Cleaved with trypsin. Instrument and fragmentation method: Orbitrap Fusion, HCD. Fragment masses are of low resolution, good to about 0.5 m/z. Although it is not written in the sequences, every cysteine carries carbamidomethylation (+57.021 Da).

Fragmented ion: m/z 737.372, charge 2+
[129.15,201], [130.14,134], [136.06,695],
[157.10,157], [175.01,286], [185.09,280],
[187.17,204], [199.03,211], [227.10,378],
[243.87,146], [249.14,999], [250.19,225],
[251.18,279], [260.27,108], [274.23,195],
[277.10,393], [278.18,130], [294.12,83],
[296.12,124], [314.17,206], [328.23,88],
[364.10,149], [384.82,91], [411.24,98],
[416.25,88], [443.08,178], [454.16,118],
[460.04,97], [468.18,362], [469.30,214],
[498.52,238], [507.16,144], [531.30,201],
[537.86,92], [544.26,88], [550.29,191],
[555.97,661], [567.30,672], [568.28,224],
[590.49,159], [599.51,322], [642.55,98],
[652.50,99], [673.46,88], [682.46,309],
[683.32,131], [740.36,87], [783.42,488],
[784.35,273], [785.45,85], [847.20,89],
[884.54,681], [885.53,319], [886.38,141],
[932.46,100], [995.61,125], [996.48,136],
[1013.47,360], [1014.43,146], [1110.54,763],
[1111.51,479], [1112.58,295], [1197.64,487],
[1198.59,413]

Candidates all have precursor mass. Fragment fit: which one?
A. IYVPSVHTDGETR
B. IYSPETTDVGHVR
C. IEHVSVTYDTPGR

B

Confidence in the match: near certain, 99%
Peak labels: Imm-Y (136.06) | y1-18 (157.10) | y1 (175.01) | a2 (249.14) | y2 (274.23) | b2 (277.10) | b3 (364.10) | y3 (411.24) | b4-18 or y8(2+) (443.08) | y4 (468.18) | y9(2+) (507.16) | y5-17 (550.29) | y10(2+) (555.97) | y5 (567.30) | y5 M+1 (568.28) | b5 or y11-18(2+) (590.49) | y11(2+) (599.51) | y6 (682.46) | y6 M+1 (683.32) | y7 (783.42) | y7 M+1 (784.35) | y8 (884.54) | y8 M+1 (885.53) | y9-17 (996.48) | y9 (1013.47) | y9 M+1 (1014.43) | y10 (1110.54) | y10 M+1 (1111.51) | y11 (1197.64) | y11 M+1 (1198.59)